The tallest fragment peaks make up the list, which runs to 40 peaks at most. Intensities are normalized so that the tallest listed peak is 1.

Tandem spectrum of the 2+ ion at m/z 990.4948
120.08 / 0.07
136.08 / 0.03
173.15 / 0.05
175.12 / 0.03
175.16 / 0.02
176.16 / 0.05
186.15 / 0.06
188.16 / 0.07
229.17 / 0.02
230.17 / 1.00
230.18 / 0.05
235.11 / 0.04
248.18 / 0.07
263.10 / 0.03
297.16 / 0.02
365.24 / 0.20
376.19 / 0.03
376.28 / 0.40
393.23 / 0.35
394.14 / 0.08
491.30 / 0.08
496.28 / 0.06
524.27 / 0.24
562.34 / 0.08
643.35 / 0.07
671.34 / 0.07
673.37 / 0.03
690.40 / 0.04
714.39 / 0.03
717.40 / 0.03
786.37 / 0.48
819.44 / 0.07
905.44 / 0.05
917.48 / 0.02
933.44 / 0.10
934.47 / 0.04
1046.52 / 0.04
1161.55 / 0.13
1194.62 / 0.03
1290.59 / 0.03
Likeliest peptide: [TMT6plex]-YMFDFLDEQADK[TMT6plex]
How sure: confident
Modified residues: a TMT 6/10/11-plex tag on the N-terminus and a TMT 6/10/11-plex tag on K12; Chemical formula: C85[13C]8H136N16[15N]2O27S; Error: -0.1 ppm; Share of listed intensity explained: 88%; Backbone bonds with an ion: 11 of 11; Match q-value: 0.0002; Measured neutral mass: 1978.975 Da; Residues whose order the peaks leave open: none
Assignments: intact tag (230.17), b4 (786.37), y1 (376.28), b1 (393.23), b2 (524.27), a1 (365.24), b7 (1161.55), b5 (933.44), y2 (491.30), y3 (562.34), internal-MFD (394.14), immonium F (120.08), a3 (643.35), y5 (819.44), b3 (671.34), a2 (496.28), a5 (905.44), y4 (690.40), y6 (934.47), b6 (1046.52), internal-FD-CO (235.11), y8 (1194.62), immonium Y (136.08), internal-FD (263.10), y4-NH3 (673.37), internal-DFL (376.19), b8 (1290.59)

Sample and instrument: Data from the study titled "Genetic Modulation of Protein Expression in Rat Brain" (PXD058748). Sample species: Rattus norvegicus. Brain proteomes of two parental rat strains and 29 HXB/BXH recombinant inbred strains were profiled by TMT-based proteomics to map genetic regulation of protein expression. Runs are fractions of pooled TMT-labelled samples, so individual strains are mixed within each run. The sample: material: whole brain. Digestion enzyme: trypsin. Spectra were acquired by HCD fragmentation; the instrument was Orbitrap Fusion.